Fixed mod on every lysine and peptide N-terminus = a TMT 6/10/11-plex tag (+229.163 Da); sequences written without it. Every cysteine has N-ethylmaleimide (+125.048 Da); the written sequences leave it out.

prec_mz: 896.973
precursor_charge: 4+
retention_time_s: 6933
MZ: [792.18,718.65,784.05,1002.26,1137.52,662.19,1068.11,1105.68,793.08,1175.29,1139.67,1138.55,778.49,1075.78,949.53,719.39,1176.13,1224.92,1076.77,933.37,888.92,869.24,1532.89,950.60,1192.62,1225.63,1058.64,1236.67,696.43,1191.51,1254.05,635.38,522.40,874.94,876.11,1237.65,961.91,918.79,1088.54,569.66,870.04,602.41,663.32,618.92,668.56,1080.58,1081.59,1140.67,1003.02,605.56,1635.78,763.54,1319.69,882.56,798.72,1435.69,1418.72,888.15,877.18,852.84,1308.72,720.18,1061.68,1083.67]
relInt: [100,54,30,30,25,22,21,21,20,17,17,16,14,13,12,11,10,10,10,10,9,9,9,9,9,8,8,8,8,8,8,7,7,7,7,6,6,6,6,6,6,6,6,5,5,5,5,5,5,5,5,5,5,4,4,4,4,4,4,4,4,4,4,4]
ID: RPPSQCSVLLFPGQGCQAVGMGSGLLHLPR
Certainty: 0.99
Not ruled out: none found
Modified residues: only the fixed ones
Chemical formula: C155[13C]4H255N44[15N]O43S3
Theoretical neutral mass: 3583.8417 Da
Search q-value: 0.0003
Observed mass: 3583.863 Da
Order taken from the database: R1-V8, L10-F11, P12-G13, G15-Q17, G22-L25, H27-L28, P29-R30
Fragment ions: 792.18 b(11)++; 718.65 b(10)++ or y(14)++; 1002.26 y(19)++; 1137.52 y(11); 662.19 b(9)++; 1105.68 b(28)+++; 1175.29 b(18)++; 1139.67 b(17)++; 1138.55 y(11) isotope; 778.49 b(5)-NH3; 1075.78 y(20)++ or b(16)++; 949.53 y(9); 1224.92 b(19)++; 933.37 b(14)++; 869.24 b(13)++; 950.60 y(9) isotope; 1192.62 b(8)-NH3; 1236.67 y(12); 635.38 y(5); 522.40 y(4); 1237.65 y(12) isotope; 618.92 y(12)++; 1080.58 y(10); 605.56 b(8)++

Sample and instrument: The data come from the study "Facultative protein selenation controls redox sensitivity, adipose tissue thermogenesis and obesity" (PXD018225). Organism of origin: Mus musculus. Proteolysis: trypsin. Spectra from LTQ Orbitrap Velos, fragmentation method CID. Fragment masses are of low resolution, good to about 0.5 m/z.